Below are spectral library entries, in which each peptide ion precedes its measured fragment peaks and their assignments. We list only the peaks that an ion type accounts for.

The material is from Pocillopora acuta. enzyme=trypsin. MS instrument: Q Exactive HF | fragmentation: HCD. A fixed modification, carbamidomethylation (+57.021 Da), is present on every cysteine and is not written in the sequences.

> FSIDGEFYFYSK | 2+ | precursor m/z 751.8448
120.081 100 immonium F
129.102 53 y(1)-H2O
130.087 9 y(1)-NH3
136.076 40 immonium Y
147.113 19 y(1)
173.128 28 SI-CO internal
201.123 24 SI internal
207.113 29 a(2)
229.117 10 ID internal
234.145 15 y(2)
235.107 26 b(2)
311.138 10 FY internal
397.210 17 y(3)
544.277 16 y(4)
707.340 11 y(5)
854.406 11 y(6)
1040.472 16 y(8)
1155.498 18 y(9)
Estimated probability: 0.99

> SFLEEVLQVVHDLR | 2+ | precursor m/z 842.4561
120.081 100 immonium F
175.119 39 y(1)
201.124 41 EV-CO internal
207.113 33 a(2)
215.139 18 LE-CO internal
228.134 17 QV internal
229.118 23 EV internal
235.108 55 b(2)
243.133 36 LE internal
288.203 60 y(2)
348.192 22 b(3)
372.178 16 LEE internal
477.236 16 b(4)
540.289 33 y(4)
588.267 18 b(5)-H2O
606.276 18 b(5)
639.362 33 y(5)
725.403 16 y(12)^2
738.427 37 y(6)
866.484 54 y(7)
979.568 81 y(8)
1078.637 39 y(9)
1207.675 38 y(10)
Estimated probability: 0.99

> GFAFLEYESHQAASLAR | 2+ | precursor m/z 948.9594
136.076 80 immonium Y
173.129 26 SL-CO internal
175.119 71 y(1)
177.102 20 a(2)
201.123 45 SL internal
205.097 38 b(2)
215.139 22 LE-CO internal
219.114 27 FA internal
243.134 24 LE internal
276.134 92 b(3)
395.207 22 a(4)
423.202 28 b(4)
588.355 25 y(6)
681.326 21 y(12)^2
716.411 28 y(7)
737.869 27 y(13)^2
811.407 31 y(14)^2
853.471 48 y(8)
940.497 100 y(9)
1069.536 74 y(10)
1232.604 98 y(11)
1361.648 91 y(12)
1474.728 54 y(13)
Estimated probability: 0.90